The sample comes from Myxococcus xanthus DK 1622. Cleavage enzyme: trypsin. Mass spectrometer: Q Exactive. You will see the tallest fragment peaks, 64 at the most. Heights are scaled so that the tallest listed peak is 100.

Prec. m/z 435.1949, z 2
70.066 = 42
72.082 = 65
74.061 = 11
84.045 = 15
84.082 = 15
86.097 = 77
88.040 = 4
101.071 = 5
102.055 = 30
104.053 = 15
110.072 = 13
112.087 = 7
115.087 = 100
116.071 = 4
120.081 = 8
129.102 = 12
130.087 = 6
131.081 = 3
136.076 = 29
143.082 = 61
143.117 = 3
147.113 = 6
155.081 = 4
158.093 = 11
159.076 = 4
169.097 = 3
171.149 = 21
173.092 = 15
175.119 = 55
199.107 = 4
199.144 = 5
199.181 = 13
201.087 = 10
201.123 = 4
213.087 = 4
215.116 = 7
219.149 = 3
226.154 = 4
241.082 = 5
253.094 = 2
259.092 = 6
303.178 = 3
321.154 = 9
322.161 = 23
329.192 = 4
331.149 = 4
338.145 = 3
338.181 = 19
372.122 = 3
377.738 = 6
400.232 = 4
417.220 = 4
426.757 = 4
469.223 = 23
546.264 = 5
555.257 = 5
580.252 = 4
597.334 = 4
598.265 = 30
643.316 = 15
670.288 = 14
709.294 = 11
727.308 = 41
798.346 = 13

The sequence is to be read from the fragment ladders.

Converting the precursor at m/z 435.1949 (2+) to neutral mass gives 868.375 Da.

From a start of water plus a proton (19.018), the y ions read from the C-terminal end:
y1 175.119: +156.101 = R
y2 338.181: +163.062 = Y
y3 469.223: +131.042 = M
y4 598.265: +129.042 = E
y5 727.308: +129.043 = E
y6 798.346: +71.038 = A
Last y ion to whole peptide (MH+): 71.04 = A

Calculated mass 868.375 Da; matched peptide AAEEMYR.

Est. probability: 99%
What each peak is:
m/z 84.045: immonium E-H2O
m/z 102.055: immonium E
m/z 104.053: immonium M
m/z 112.087: immonium R-NH3
m/z 115.087: a2
m/z 136.076: immonium Y
m/z 143.082: b2
m/z 158.093: y1-NH3
m/z 173.092: internal AE-CO
m/z 175.119: y1
m/z 201.087: internal AE
m/z 241.082: internal EE-H2O
m/z 259.092: internal EE
m/z 321.154: y2-NH3
m/z 338.181: y2
m/z 469.223: y3
m/z 580.252: y4-H2O
m/z 598.265: y4
m/z 709.294: y5-H2O
m/z 727.308: y5
m/z 798.346: y6